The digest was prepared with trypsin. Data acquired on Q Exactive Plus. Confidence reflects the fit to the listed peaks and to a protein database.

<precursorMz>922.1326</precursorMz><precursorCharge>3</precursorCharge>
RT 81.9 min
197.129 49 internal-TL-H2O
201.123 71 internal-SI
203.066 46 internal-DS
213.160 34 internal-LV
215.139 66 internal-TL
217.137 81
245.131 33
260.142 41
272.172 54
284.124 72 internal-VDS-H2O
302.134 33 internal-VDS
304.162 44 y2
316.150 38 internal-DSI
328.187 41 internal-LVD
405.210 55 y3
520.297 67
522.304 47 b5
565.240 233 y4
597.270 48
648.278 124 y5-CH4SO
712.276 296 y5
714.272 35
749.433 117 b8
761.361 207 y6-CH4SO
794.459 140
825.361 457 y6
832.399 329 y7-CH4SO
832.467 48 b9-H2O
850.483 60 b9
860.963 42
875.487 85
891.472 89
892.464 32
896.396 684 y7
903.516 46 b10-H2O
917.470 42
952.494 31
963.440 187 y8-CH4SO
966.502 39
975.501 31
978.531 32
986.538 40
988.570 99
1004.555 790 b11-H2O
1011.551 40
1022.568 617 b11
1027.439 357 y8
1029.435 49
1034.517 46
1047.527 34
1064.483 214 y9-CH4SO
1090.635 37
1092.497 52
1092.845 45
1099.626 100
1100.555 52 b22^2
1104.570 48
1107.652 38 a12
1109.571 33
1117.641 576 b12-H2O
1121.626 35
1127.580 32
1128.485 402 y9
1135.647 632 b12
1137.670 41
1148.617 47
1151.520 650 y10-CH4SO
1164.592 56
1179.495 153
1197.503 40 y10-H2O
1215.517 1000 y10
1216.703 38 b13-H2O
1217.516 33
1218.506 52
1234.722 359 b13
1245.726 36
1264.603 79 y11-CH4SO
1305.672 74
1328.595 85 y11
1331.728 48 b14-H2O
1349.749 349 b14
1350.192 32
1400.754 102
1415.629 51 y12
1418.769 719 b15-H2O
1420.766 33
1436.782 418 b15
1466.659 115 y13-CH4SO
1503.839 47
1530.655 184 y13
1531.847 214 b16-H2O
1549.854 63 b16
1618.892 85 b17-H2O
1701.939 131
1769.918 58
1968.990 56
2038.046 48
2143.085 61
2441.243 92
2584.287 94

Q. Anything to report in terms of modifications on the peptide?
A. Reportable modification: yes; oxidation on M22 and carbamidomethylation on C23.

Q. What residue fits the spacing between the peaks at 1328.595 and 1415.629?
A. The separation is 87.034, consistent with serine (S) at residue mass 87.032.

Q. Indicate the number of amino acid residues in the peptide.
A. Number of residues: 26.

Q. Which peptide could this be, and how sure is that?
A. LGTLHGGLTATLVDSISTMALM[Oxidation]C[Carbamidomethyl]TER, probability 0.95

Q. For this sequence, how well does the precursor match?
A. m/z calculated: 922.1275. Resulting error: +5.6 ppm.

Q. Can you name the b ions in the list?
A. b5, b8, b9, b11, b12, b13, b14, b15, b16 and b22.

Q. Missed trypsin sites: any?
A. No, none.